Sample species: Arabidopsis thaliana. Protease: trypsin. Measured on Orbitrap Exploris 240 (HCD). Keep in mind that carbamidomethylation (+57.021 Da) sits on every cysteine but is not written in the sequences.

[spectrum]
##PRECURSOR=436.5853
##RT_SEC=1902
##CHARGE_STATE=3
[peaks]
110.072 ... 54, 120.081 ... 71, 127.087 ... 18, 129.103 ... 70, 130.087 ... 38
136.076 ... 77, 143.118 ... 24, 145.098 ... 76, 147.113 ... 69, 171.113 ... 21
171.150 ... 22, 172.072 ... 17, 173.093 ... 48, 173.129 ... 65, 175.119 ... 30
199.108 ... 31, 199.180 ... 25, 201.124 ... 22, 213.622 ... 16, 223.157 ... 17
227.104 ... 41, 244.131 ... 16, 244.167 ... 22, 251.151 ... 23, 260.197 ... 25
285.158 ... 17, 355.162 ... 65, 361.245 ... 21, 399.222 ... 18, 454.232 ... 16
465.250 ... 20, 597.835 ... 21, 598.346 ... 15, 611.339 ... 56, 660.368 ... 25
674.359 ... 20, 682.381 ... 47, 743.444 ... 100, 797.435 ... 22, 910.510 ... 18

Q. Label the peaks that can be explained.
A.
110.072  H immonium
143.118  a2
171.113  b2
175.119  y1
285.158  b3
399.222  y7 2+
597.835  y11 2+
660.368  y6
797.435  y7
910.510  y8

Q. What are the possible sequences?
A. LGNILHATELAR
Assignment confidence: 99%
Runners-up: none close

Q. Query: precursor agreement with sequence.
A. -1.3 ppm, based on a calculated m/z of 436.5859.